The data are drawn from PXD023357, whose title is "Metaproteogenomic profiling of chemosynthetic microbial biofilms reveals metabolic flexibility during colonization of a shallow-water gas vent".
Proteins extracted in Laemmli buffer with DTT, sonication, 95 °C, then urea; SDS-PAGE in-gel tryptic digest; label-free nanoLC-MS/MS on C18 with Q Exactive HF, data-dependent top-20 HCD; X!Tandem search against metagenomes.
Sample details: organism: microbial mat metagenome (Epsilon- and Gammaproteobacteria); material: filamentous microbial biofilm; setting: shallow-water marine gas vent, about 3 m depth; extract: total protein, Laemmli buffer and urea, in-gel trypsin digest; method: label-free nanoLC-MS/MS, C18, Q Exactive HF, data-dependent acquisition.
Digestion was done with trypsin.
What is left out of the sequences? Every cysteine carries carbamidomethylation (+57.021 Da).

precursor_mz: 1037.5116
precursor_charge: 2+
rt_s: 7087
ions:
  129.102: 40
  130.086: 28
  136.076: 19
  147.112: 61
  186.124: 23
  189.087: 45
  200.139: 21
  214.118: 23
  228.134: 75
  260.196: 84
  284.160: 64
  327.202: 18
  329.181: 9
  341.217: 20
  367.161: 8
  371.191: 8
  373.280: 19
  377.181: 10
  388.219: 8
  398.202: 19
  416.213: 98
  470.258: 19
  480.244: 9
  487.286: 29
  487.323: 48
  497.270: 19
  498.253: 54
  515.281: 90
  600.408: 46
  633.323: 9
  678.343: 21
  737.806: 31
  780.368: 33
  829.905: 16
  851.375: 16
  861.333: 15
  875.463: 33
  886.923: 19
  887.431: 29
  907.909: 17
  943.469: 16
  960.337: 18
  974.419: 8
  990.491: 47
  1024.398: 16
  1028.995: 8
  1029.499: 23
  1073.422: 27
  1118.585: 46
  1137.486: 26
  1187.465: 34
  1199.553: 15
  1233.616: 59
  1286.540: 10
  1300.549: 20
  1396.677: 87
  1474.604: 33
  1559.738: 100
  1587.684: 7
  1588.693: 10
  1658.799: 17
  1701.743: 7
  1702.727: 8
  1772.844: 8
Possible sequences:
1. STLNVYYDKDCDINIIK, weak
2. STLNVYYDKDCDLNIIK, weak
Precursor neutral mass: 2073.009 Da
Fragment assignments (top candidate):
ion	m/z
y1	147.112
y2	260.196
y3	373.280
y4	487.323
y5	600.408
y7	875.463
y8	990.491
y9	1118.585
y10	1233.616
y11	1396.677
y12	1559.738
y12 2+	780.368
y13	1658.799
y13 2+	829.905
y14	1772.844
y14 2+	886.923
y15 2+	943.469
b2	189.087
b4	416.213
b5	515.281
b6	678.343
b10	1199.553
b12	1474.604
b12 2+	737.806
b13	1587.684
b14	1701.743
b14 2+	851.375
b15 2+	907.909
y1-H2O	129.102
y1-NH3	130.086
b3-H2O	284.160
b4-H2O	398.202
b5-H2O	497.270
b5-NH3	498.253
a4	388.219
a5	487.286
precursor-NH3 2+	1028.995
NV-CO internal	186.124
LN-CO internal	200.139
NV internal	214.118
LN internal	228.134
LNV internal	327.202
TLN internal	329.181
INI internal	341.217
NVY internal	377.181
immonium Y	136.076
y14 2+ 13C	887.431
b13 13C	1588.693